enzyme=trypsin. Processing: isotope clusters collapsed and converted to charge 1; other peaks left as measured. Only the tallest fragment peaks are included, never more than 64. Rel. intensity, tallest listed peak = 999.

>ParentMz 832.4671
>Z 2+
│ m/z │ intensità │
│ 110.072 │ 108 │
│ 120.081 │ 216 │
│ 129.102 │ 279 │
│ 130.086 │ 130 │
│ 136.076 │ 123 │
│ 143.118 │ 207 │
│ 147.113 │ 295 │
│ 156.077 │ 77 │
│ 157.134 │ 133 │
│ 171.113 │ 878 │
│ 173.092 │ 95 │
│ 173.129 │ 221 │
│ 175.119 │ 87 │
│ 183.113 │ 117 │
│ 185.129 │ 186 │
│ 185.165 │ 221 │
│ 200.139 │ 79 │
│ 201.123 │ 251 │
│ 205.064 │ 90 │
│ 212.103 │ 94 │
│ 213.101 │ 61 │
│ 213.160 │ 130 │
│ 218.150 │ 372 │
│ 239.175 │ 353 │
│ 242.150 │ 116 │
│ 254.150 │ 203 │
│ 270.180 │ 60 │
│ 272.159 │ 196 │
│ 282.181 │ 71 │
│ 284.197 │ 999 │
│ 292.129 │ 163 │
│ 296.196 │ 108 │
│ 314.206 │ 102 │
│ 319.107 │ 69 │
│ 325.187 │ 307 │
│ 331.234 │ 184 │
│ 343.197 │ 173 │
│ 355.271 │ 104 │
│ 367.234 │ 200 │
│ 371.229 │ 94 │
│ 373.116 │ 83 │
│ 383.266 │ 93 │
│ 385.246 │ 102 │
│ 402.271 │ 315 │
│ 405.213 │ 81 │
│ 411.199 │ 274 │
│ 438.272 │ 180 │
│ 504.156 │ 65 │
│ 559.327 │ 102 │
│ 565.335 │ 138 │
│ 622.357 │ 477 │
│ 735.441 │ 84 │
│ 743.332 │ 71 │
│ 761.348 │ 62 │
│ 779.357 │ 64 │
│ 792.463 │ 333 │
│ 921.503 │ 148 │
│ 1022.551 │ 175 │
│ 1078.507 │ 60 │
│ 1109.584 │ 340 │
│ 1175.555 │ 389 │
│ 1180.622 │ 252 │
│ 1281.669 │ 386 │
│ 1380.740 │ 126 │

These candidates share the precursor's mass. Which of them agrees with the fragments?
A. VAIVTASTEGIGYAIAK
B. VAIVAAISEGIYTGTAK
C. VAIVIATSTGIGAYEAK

Choose A, VAIVTASTEGIGYAIAK. How many b and y ions match? 17 for A, 7 for B and 7 for C.

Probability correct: 0.99
Explained peaks:
- y1-H2O, 129.10
- y1-NH3, 130.09
- imm(Y), 136.08
- a2, 143.12
- y1, 147.11
- int. AI-CO, 157.13
- b2, 171.11
- int. TA, 173.09
- int. AI, 185.13
- int. IV-CO, 185.17
- y2-H2O, 200.14
- y2-NH3, 201.12
- int. IV, 213.16
- y2, 218.15
- int. VTA-H2O, 254.15
- int. VTA, 272.16
- b3, 284.20
- int. GYA, 292.13
- y3-NH3, 314.21
- y3, 331.23
- a4, 355.27
- b4, 383.27
- y4-NH3, 385.25
- y4, 402.27
- int. IGYA, 405.21
- y5, 565.34
- y6, 622.36
- y7, 735.44
- y8, 792.46
- y9, 921.50
- y10, 1022.55
- y11, 1109.58
- y12, 1180.62
- y13, 1281.67
- y14, 1380.74